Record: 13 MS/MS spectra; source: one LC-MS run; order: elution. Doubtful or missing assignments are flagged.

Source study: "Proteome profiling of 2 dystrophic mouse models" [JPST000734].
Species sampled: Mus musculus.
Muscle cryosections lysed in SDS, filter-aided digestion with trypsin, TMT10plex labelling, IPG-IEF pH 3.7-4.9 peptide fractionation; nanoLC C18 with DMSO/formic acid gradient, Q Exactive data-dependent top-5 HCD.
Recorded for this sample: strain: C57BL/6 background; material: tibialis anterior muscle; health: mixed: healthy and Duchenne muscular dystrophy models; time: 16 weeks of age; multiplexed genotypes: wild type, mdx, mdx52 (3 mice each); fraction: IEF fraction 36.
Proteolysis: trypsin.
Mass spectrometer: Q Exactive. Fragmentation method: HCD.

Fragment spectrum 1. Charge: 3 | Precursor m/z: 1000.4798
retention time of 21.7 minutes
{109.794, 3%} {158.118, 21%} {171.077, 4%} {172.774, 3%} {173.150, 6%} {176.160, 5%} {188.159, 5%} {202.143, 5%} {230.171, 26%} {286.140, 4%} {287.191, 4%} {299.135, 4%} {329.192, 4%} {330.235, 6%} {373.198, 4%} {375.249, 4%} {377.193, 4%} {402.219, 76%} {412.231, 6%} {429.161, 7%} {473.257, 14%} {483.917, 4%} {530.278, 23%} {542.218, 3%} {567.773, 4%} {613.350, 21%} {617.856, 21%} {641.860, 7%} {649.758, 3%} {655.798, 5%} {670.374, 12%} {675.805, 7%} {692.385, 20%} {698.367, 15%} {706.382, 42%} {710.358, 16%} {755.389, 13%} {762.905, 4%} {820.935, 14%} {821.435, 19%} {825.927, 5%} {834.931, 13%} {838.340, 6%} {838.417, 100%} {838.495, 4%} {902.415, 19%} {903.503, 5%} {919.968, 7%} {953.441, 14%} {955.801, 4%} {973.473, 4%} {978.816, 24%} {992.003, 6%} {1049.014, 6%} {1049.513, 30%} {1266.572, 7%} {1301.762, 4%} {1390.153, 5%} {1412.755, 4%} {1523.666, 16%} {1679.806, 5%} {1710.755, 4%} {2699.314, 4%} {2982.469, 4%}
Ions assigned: none
First choice: unknown

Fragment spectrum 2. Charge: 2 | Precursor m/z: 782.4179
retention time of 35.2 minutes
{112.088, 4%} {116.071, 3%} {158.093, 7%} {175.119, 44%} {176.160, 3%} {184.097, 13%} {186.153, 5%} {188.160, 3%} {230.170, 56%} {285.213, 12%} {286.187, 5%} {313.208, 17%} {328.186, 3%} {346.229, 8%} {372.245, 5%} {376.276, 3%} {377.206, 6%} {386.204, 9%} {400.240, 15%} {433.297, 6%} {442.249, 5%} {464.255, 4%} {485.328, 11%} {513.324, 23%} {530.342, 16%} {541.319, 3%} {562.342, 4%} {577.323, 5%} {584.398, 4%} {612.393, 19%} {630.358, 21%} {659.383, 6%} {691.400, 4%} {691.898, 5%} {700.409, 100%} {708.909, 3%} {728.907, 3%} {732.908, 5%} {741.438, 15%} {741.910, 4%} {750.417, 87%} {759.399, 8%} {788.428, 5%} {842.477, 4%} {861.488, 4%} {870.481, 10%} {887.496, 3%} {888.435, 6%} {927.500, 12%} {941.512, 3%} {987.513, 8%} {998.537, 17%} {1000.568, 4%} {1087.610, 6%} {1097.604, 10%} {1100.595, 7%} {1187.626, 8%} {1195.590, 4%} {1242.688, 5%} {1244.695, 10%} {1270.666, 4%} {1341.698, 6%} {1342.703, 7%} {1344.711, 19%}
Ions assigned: parent-CH4SO++ (750.417) | cleaved tag (230.170) | y1 (175.119) | b3-CH4SO (513.324) | y5 (630.358) | b4-CH4SO (612.393) | b8-CH4SO (998.537) | b5-CH4SO (741.438) | b2-CH4SO (400.240) | b7-CH4SO (927.500) | b9-CH4SO (1097.604) | b6-CH4SO (870.481) | y2-NH3 (386.204) | y8 (987.513) | y6 (759.399) | y10 (1187.626) | y1-NH3 (158.093) | y9 (1100.595) | b1 (377.206) | y7 (888.435) | b3 (577.323) | Imm-R-NH3 (112.088)
First choice: (tmt)-M(ox)SLVEEGAVK(succ)R - moderate

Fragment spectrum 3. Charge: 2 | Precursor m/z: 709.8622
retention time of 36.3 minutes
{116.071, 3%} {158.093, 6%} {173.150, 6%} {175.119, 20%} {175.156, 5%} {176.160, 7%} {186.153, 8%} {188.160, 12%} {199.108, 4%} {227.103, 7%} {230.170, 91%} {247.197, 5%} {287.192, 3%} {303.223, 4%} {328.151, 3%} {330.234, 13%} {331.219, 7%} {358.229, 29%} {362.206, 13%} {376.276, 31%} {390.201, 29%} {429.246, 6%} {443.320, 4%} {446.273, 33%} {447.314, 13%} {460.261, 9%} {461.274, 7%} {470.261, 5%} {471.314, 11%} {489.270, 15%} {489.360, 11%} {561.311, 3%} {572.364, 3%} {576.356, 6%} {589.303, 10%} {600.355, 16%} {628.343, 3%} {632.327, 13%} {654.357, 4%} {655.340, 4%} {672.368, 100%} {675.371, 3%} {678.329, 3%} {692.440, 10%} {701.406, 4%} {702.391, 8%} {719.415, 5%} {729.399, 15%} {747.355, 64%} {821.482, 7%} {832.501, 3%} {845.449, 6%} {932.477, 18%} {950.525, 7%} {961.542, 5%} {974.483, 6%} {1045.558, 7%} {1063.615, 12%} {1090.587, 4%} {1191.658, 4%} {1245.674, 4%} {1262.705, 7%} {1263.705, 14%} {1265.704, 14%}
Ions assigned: y6 (672.368) | cleaved tag (230.170) | b4 (747.355) | y4 (446.273) | b1 (390.201) | y1 (175.119) | b2 (489.270) | b3 (632.327) | a1 (362.206) | a2 (461.274) | y4-NH3 (429.246) | y1-NH3 (158.093) | y6-NH3 (655.340) | y6-H2O (654.357) | int. PET (328.151)
First choice: (tmt)-C(cam)VE(me)DPETGLR - strong

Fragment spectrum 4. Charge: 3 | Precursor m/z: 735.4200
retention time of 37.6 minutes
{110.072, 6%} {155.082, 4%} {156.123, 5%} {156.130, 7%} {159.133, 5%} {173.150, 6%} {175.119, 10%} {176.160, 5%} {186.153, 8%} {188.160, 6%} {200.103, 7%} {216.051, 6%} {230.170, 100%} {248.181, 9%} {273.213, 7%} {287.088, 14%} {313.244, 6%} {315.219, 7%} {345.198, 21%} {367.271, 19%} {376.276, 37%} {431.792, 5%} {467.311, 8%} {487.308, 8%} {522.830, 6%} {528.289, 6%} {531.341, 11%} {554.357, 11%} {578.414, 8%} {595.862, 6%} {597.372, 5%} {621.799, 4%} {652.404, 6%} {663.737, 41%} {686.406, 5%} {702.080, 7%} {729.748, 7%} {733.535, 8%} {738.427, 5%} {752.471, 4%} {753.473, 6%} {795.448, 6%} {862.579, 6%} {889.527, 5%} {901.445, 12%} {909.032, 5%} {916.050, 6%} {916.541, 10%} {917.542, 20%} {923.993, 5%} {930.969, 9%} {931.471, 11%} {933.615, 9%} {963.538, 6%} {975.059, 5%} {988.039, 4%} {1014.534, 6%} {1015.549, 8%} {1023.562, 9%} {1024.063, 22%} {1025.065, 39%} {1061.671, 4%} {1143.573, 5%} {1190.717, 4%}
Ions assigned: cleaved tag (230.170) | y1 (376.276) | b1 (345.198) | y2++ (367.271) | b5 (901.445) | y5++ (531.341) | y4 (933.615) | y2 (733.535) | y4++ (467.311) | parent-NH3+++ (729.748) | y6++ (595.862) | y5-NH3++ (522.830) | y7++ (652.404) | b6 (1014.534) | y3 (862.579) | int. QAEK(tmt) (686.406) | y3++ (431.792) | b7 (1143.573) | y6 (1190.717) | y5 (1061.671)
First choice: (tmt)-DAQEK(succ)LEQAEK(tmt)K(tmt) - strong

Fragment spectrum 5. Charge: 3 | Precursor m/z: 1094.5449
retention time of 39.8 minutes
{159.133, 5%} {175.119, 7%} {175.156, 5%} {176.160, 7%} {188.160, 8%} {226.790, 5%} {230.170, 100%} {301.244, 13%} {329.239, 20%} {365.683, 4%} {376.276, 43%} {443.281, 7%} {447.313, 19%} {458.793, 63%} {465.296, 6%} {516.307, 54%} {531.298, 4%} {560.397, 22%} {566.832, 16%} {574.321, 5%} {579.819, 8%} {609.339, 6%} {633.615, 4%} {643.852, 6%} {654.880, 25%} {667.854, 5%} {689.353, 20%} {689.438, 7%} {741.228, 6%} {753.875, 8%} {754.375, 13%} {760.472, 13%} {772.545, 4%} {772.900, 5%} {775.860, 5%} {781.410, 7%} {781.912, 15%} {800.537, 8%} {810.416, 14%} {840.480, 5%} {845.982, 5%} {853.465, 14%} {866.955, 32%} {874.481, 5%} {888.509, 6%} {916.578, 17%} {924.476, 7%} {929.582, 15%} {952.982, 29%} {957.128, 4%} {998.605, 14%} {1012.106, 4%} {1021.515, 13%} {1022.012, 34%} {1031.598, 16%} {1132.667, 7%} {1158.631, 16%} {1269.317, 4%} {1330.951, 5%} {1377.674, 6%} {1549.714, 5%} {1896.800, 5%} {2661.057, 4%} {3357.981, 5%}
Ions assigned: cleaved tag (230.170) | y6++ (458.793) | y7++ (516.307) | y1 (376.276) | y13++ (866.955) | y3 (560.397) | b1 (329.239) | y10++ (689.353) | y2 (447.313) | y6 (916.578) | y7 (1031.598) | b4 (929.582) | y12++ (810.416) | a1 (301.244) | y5 (760.472) | y16++ (1021.515) | y11++ isotope (754.375) | y11++ (753.875) | b3 (800.537) | y14++ (924.476) | b2 (443.281) | y4 (689.438) | b7 (1377.674) | y9++ (609.339) | b4++ (465.296) | b9 (1549.714) | a3 (772.545)
First choice: (tmt)-VNK(tmt)EC(cam)C(triox)HGDLLEC(cam)ADDRAELAK(tmt) - strong

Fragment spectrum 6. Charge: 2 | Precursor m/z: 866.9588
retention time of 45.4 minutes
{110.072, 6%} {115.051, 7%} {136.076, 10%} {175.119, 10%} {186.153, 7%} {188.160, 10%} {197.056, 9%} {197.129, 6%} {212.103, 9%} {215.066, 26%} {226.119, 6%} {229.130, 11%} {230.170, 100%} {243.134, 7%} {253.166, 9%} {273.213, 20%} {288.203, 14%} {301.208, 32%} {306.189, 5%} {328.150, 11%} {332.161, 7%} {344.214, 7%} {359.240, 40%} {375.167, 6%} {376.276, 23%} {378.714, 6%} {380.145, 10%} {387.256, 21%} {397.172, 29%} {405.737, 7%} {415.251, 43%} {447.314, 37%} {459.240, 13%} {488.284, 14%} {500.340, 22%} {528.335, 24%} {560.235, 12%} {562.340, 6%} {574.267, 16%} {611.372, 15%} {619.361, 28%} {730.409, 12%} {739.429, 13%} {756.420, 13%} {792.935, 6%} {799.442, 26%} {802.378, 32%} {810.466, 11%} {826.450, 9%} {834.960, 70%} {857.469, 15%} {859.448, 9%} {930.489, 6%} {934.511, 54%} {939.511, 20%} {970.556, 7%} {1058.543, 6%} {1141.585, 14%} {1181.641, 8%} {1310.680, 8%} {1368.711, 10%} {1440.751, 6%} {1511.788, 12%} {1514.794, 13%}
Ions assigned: cleaved tag (230.170) | parent-CH4SO++ (834.960) | b2 (415.251) | y3 (359.240) | b1 (301.208) | b3 (528.335) | a3 (500.340) | a2 (387.256) | a1 (273.213) | b7-CH4SO (939.511) | b4-CH4SO (611.372) | y4 (488.284) | y10-CH4SO (1141.585) | b5-CH4SO (739.429) | y6 (730.409) | y2-NH3 (229.130) | b6-CH4SO (810.466) | y12-CH4SO (1368.711) | y7 (859.448) | b9-CH4SO (1181.641) | b10-CH4SO (1310.680) | int. NLM(ox) (375.167) | y8 (930.489) | y9 (1058.543)
First choice: (tmt)-ANLM(ox)QAEIEELRA - very strong

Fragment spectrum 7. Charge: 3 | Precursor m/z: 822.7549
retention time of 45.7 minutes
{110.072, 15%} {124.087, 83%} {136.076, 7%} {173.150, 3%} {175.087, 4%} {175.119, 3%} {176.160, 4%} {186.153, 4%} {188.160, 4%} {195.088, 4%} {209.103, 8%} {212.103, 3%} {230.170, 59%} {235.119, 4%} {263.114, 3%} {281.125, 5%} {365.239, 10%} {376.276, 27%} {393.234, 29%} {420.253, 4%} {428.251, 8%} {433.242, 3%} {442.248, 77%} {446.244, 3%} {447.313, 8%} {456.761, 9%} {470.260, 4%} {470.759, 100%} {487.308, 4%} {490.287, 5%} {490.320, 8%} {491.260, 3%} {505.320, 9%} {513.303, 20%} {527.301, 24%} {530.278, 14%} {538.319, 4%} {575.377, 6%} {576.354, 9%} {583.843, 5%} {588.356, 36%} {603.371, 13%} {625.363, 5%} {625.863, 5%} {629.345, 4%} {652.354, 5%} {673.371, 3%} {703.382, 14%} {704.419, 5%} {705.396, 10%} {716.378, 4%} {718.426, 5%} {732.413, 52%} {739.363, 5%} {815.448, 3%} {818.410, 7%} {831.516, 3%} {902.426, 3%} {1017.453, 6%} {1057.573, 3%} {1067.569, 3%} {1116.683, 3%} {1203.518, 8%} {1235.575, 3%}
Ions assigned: none
First choice: no confident match

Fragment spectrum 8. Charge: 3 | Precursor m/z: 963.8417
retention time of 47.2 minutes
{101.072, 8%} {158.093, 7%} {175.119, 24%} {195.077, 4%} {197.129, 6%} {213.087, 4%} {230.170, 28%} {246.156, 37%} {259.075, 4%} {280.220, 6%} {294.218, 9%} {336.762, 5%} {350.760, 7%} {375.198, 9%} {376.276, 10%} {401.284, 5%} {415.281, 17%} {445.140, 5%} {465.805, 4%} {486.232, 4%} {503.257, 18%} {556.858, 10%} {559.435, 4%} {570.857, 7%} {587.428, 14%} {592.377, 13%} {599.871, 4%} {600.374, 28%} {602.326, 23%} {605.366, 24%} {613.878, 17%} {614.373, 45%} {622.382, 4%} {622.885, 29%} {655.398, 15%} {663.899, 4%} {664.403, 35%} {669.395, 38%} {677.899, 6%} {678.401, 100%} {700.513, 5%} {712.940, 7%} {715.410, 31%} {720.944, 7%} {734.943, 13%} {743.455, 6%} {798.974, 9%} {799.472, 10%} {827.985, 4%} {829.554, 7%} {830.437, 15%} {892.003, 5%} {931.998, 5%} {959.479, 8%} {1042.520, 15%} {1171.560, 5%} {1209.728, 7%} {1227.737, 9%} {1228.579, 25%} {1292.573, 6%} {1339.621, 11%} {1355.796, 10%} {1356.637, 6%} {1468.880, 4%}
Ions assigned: b8-H2O++ (678.401) | b7-H2O++ (614.373) | y2 (246.156) | y6 (715.410) | cleaved tag (230.170) | y11-CH4SO (1228.579) | y1 (175.119) | y5 (602.326) | y4 (503.257) | b3++ (415.281) | y7 (830.437) | y9-CH4SO (1042.520) | b1 (587.428) | b9-H2O++ (734.943) | y12-CH4SO (1339.621) | b8-H2O (1355.796) | b10++ (799.472) | y3 (375.198) | b7-H2O (1227.737) | b1++ (294.218) | Imm-Q (101.072) | y8 (959.479) | y1-NH3 (158.093) | b3 (829.554) | b2++ (350.760) | b6-H2O++ (570.857) | y11 (1292.573) | int. Q(-nh3)GEM(ox) (445.140) | b2 (700.513) | y10-CH4SO (1171.560) | b4++ (465.805) | y4-NH3 (486.232) | b9-H2O (1468.880) | a1 (559.435)
First choice: (tmt)-K(tmt)LETDISQIQ(-nh3)GEM(ox)EDIVQEAR - very weak

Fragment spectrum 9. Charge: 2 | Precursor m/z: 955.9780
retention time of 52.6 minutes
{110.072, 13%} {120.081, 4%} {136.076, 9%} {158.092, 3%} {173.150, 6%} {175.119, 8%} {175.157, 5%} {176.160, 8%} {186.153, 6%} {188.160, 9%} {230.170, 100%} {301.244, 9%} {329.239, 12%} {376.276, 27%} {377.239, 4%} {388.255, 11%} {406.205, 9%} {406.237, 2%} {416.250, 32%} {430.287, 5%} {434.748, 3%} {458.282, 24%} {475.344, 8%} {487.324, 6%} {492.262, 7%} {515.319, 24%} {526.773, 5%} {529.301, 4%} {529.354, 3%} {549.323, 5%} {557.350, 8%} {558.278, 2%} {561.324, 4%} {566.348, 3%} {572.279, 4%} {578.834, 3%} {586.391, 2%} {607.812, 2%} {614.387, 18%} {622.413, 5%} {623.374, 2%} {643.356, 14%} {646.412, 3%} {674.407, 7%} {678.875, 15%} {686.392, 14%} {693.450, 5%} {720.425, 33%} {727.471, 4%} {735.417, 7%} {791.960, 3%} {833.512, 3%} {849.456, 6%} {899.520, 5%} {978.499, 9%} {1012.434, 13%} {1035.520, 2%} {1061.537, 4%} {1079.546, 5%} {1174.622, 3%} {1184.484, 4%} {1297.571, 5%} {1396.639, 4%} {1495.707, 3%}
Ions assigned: cleaved tag (230.170) | b1 (416.250) | b2 (515.319) | b3 (614.387) | y9 (1012.434) | a1 (388.255) | y4 (406.205) | Imm-Y (136.076) | y1 (175.119) | a2 (487.324) | b6 (899.520) | y12 (1297.571) | y13 (1396.639) | b4 (727.471) | y11 (1184.484) | y1-NH3 (158.092) | y14 (1495.707) | a3 (586.391)
First choice: (tmt)-WVVIGDENYGE(me)GSSR - weak; or (tmt)-WVVIGDE(me)NYGEGSSR - weak
The fragments leave the site open.

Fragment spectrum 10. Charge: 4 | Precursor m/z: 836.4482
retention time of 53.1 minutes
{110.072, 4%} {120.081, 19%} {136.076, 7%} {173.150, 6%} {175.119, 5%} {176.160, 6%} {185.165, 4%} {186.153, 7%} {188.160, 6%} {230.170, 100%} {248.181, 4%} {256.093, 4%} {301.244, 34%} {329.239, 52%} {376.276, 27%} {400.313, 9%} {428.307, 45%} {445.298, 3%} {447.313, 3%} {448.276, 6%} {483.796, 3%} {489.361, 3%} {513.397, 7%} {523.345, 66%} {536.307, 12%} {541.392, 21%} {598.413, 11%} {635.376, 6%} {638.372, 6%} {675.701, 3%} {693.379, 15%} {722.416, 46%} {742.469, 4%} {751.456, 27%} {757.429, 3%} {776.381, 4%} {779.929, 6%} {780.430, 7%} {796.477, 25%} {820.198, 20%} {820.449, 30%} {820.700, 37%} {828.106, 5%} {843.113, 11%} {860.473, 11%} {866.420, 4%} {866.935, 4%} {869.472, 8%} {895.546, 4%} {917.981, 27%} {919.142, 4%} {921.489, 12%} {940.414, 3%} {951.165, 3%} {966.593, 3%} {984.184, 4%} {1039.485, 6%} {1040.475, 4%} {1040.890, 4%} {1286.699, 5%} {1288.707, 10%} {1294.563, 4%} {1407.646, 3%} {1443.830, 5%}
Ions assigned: cleaved tag (230.170) | y2 (523.345) | b1 (329.239) | y8++ (722.416) | b2 (428.307) | parent-CH4SO++++ 2nd isotope (820.700) | a1 (301.244) | parent-CH4SO++++ isotope (820.449) | y1 (376.276) | y4 (751.456) | b6-CH4SO (796.477) | b3 (541.392) | parent-CH4SO++++ (820.198) | Imm-F (120.081) | int. N(deam)GK(tmt)Y (693.379) | b6 (860.473) | b4 (598.413) | a2 (400.313) | a3 (513.397) | y9++ isotope (780.430) | Imm-Y (136.076) | y3 (638.372) | y9++ (779.929) | y17+++ (828.106) | y8 (1443.830) | b7-CH4SO (895.546) | y12+++ (675.701)
First choice: (tmt)-VVIGM(ox)DVAASEFYRN(deam)GK(tmt)YDLDFK(tmt) with an M+1 precursor - strong

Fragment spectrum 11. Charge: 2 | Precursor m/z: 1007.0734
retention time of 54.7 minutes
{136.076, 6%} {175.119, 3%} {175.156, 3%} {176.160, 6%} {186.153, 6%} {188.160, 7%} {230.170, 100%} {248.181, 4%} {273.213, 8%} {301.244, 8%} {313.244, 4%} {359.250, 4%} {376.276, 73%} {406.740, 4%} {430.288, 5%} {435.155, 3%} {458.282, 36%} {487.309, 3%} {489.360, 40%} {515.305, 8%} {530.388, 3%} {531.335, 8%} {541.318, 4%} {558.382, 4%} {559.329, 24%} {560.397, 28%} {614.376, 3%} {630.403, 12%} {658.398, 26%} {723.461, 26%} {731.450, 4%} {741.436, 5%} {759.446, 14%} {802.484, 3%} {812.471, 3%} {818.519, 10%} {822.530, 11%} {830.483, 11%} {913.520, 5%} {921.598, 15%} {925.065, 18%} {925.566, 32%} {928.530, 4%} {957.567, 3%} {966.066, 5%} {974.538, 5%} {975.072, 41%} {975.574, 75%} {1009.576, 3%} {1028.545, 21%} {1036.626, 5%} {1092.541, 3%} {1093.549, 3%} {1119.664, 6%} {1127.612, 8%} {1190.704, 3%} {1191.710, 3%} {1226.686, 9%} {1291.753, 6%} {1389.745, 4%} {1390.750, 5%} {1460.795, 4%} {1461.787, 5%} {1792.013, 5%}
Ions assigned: cleaved tag (230.170) | parent-CH4SO++ isotope (975.574) | y1 (376.276) | parent-CH4SO++ (975.072) | y2 (489.360) | b1 (458.282) | y3 (560.397) | b3 (658.398) | y4 (723.461) | b2 (559.329) | b7-CH4SO (1028.545) | y6 (921.598) | b4 (759.446) | a3 (630.403) | b5 (830.483) | y5 (822.530) | b9-CH4SO (1226.686) | b8-CH4SO (1127.612) | a2 (531.335) | Imm-Y (136.076) | y8-CH4SO (1119.664) | y10-CH4SO (1291.753) | b4-H2O (741.436) | b6-CH4SO (913.520) | y7 (1036.626) | a1 (430.288) | b10-CH4SO isotope (1390.750) | b2-H2O (541.318) | b10-CH4SO (1389.745) | a4 (731.450) | y1-NH3 (359.250) | b7 isotope (1093.549) | y9-CH4SO isotope (1191.710) | int. TAM(ox)D (435.155) | y9-CH4SO (1190.704) | a5 (802.484) | b7 (1092.541) | b5-H2O (812.471)
First choice: (tmt)-K(succ)TVTAM(ox)DVVYALK(tmt) - strong

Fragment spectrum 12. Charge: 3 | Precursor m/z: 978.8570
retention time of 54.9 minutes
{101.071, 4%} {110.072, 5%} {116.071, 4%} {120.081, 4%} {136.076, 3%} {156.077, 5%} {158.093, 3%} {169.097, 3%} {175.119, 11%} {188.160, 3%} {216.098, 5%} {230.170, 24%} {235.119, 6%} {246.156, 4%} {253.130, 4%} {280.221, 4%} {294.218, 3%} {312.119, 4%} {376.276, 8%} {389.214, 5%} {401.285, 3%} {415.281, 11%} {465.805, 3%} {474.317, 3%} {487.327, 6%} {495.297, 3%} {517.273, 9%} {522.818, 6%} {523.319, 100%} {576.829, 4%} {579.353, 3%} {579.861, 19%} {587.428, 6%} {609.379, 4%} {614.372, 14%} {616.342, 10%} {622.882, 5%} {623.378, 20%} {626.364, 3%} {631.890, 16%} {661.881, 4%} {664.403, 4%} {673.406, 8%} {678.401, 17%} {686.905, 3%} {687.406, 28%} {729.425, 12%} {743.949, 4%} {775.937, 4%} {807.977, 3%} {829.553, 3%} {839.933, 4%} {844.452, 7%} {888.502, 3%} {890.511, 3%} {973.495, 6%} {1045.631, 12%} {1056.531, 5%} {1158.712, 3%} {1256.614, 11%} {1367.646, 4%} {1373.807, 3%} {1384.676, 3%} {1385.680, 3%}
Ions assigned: b5++ (523.319) | b8++ (687.406) | cleaved tag (230.170) | b7++ (623.378) | b6++ (579.861) | b8-H2O++ (678.401) | b7-H2O++ (614.372) | y6 (729.425) | b5 (1045.631) | b3++ (415.281) | y11-CH4SO (1256.614) | y1 (175.119) | y5 (616.342) | y4 (517.273) | y7 (844.452) | b1 (587.428) | y8 (973.495) | int. SQ (216.098) | y9-CH4SO (1056.531) | y3 (389.214) | Imm-Q (101.071) | y2 (246.156) | b9++ (743.949) | b4++ (465.805) | b8 (1373.807) | b3 (829.553) | y12-CH4SO isotope (1385.680) | b1++ (294.218) | y1-NH3 (158.093) | b6 (1158.712) | y12-CH4SO (1384.676) | b10++ (807.977)
First choice: (tmt)-K(tmt)LETDISQIQGE(me)M(ox)EDIVQE(me)AR - strong

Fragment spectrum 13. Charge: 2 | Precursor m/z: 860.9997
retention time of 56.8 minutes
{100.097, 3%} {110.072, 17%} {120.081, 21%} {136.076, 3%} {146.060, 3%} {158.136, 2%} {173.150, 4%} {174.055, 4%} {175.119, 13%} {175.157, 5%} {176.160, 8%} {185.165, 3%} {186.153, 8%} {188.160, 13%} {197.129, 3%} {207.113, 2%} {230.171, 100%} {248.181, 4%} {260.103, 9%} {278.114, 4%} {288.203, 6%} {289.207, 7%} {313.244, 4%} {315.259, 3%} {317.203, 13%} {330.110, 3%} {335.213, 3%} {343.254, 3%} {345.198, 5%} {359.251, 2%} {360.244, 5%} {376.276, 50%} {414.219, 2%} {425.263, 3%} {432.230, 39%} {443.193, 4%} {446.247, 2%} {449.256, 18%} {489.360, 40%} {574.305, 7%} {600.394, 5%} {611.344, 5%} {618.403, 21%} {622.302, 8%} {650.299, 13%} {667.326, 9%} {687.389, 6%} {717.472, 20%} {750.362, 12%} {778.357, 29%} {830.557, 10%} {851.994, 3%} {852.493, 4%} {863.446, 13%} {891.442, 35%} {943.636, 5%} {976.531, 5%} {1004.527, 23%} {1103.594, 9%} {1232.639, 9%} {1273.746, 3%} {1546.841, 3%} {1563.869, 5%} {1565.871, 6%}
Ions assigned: cleaved tag (230.171) | y1 (376.276) | y2 (489.360) | b2 (432.230) | b5 (891.442) | b4 (778.357) | b6 (1004.527) | y3 (618.403) | y4 (717.472) | b3 (650.299) | a5 (863.446) | b1 (317.203) | a4 (750.362) | y5 (830.557) | b8 (1232.639) | b7 (1103.594) | a3 (622.302) | a1 (289.207) | y3-H2O (600.394) | a6 (976.531) | y6 (943.636) | parent-NH3++ (852.493) | parent-H2O++ (851.994) | y1-NH3 (359.251) | b2-H2O (414.219)
First choice: (tmt)-SDW(diox)QLIVELK(tmt) - strong